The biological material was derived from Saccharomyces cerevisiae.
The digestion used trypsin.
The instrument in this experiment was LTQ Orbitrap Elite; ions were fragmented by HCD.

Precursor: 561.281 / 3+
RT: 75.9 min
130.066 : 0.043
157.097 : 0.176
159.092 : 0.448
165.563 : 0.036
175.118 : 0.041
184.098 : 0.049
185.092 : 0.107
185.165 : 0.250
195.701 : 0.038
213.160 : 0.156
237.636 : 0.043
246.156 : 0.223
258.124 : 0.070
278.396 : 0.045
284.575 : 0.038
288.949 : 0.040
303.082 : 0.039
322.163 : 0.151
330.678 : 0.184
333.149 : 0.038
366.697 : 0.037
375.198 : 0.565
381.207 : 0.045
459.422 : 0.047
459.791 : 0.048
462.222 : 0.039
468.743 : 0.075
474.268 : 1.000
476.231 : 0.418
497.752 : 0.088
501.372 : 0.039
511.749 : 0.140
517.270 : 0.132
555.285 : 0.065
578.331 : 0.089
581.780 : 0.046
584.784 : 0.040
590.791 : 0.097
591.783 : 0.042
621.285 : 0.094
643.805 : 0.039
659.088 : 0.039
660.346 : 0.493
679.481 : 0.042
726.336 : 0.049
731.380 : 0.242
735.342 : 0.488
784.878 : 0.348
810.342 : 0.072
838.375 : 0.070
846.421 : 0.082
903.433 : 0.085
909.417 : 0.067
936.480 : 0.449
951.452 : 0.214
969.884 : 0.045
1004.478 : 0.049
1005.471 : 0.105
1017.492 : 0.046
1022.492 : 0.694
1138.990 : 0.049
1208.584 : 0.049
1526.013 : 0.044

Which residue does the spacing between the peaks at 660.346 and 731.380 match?
The gap equals 71.034 and corresponds to alanine (A), which has a residue mass of 71.037.

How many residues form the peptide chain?
14 amino acid residues.

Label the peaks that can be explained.
159.092: W immonium, 175.118: y1, 185.165: a2, 213.160: b2, 237.636: y4^2, 246.156: y2, 258.124: int(AW), 322.163: y5-17^2, 330.678: y5^2, 375.198: y3, 474.268: y4, 476.231: b8^2, 511.749: b9^2, 578.331: b4, 621.285: y11^2, 660.346: y5, 726.336: y12-18^2, 731.380: y6, 735.342: y12^2, 784.878: y13^2, 846.421: y7, 903.433: y8, 951.452: b8, 1004.478: b9-18, 1005.471: b9-17, 1022.492: b9

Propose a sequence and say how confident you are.
IVK(+100.02)HSNGDAWVEAR, firm

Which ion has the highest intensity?
Peak m/z 474.268 -> y4: the last 4 residues (VEAR), charge 1+.

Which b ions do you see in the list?
b2, b4, b8 and b9.

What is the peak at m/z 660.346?
Ion: y5. m/z: 660.346. Corresponds to the last 5 residues (WVEAR), charge 1+.